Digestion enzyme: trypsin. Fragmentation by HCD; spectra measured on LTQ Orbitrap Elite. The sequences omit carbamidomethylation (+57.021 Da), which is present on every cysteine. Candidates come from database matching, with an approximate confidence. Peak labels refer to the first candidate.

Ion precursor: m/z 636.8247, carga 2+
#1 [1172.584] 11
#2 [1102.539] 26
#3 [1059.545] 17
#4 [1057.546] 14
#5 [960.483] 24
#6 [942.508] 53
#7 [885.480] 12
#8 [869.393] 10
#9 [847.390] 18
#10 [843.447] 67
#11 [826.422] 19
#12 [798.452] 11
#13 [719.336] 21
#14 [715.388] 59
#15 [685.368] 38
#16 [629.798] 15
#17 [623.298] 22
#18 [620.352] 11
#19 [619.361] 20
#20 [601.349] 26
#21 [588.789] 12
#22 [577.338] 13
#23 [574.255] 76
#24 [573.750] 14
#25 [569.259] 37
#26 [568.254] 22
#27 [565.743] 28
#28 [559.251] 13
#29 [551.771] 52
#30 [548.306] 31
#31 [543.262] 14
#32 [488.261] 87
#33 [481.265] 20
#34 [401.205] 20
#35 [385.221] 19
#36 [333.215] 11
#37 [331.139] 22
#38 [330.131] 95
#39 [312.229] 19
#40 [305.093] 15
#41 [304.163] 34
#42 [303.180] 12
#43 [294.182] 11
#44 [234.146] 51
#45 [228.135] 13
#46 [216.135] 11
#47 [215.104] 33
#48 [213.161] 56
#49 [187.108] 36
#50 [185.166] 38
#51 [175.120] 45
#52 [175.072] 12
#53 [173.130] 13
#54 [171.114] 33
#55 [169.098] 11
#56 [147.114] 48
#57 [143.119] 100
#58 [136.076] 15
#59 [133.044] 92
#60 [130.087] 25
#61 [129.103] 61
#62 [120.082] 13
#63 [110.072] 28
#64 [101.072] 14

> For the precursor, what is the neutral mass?
Neutral mass: 1271.635 Da; formula: (m/z − 1.00728) × 2.

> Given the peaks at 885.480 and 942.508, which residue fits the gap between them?
Gap: 57.028 | Match: glycine (G) | Residue mass: 57.021

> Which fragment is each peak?
y1 (147.114), y2 (234.146), y3 (333.215), y5 (548.306), y6 (685.368), y7 (798.452), y8 (885.480), y9 (942.508), y10 (1102.539), y10++ (551.771), b2 (171.114), y1-H2O (129.103), y1-NH3 (130.087), y2-H2O (216.135), y10-NH3++ (543.262), a2 (143.119), int(CGS) (305.093), imm(Q) (101.072), imm(H) (110.072), imm(C(cam)) (133.044)

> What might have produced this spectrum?
GLCGSIHSQVSK (99%)

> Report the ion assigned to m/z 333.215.
The ion y3 gives the peak at m/z 333.215; it corresponds to the last 3 residues (VSK), charge 1+.

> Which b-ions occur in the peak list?
b2.

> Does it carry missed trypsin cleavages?
No missed sites.

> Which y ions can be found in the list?
y1, y2, y3, y5, y6, y7, y8, y9 and y10.